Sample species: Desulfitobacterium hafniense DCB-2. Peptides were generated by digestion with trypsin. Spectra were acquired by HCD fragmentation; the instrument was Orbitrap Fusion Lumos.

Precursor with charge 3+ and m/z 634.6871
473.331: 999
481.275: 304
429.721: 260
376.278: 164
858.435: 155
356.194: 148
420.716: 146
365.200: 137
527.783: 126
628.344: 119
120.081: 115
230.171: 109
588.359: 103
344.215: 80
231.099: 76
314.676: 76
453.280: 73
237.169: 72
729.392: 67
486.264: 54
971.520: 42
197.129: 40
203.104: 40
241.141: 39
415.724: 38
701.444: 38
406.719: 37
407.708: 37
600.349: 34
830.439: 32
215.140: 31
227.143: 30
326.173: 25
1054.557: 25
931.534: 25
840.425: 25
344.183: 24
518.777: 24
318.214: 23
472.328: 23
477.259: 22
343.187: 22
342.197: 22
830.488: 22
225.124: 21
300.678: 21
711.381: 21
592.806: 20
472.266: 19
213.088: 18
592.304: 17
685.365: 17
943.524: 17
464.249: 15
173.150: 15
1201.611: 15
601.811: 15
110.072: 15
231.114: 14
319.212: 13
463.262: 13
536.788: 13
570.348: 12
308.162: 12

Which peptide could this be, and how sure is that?
(+229.16)-NHFTELTEIDPK(+229.16)
Confidence in the match: 99%

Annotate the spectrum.
376.278 y1 +K(+229.16); 473.331 y2 +P; 237.169 y2^2; 588.359 y3 +D; 701.444 y4 +I; 830.488 y5 +E; 931.534 y6 +T; 344.215 b1 +(+229.16)-N; 481.275 b2 +H; 241.141 b2^2; 628.344 b3 +F; 314.676 b3^2; 729.392 b4 +T; 365.200 b4^2; 858.435 b5 +E; 429.721 b5^2; 971.520 b6 +L; 486.264 b6^2; 536.788 b7^2 +T; 1201.611 b8 +E; 570.348 y3-H2O; 463.262 b2-H2O; 464.249 b2-NH3; 356.194 b4-H2O^2; 840.425 b5-H2O; 420.716 b5-H2O^2; 477.259 b6-H2O^2; 1054.557 b7-H2O; 527.783 b7-H2O^2; 592.304 b8-H2O^2; 453.280 a2; 600.349 a3; 830.439 a5; 943.524 a6; 197.129 internal LT-H2O; 203.104 internal TE-CO; 213.088 internal DP; 215.140 internal LT; 231.099 internal TE; 326.173 internal IDP; 344.183 internal TEL; 110.072 H immonium; 120.081 F immonium; 230.171 tag ion; 592.806 b8-H2O^2 13C

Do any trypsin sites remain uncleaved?
It has none.